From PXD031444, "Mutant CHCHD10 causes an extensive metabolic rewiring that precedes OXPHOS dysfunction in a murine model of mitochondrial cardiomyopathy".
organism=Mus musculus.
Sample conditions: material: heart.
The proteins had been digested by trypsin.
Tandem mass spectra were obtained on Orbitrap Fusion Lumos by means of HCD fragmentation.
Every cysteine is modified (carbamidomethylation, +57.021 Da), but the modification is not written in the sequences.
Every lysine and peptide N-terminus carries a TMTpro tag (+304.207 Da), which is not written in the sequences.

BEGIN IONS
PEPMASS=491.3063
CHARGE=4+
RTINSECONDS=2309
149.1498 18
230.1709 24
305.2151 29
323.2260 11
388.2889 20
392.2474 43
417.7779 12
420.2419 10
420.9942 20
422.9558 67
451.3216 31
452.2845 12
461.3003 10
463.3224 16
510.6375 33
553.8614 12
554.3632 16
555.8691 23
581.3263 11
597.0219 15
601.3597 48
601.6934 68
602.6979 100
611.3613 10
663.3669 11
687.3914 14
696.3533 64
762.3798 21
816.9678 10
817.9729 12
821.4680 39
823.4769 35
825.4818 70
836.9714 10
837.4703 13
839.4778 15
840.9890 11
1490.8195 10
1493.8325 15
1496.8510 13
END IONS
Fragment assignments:
451.3216  y1
422.9558  y5^3+
461.3003  y6^3+
452.2845  b1
581.3263  b2
696.3533  b3
305.2151  whole tag
Putative peptide: FEDLNKRK
ID confidence: 95%
Chemical formula: C70[13C]21H151N17[15N]6O23
Theoretical neutral mass: 1961.1880 Da
Explained intensity: 22%
Bonds covered: 4 of 7
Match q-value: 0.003
Observed mass: 1961.196 Da
Residues whose order the peaks leave open: L4-R7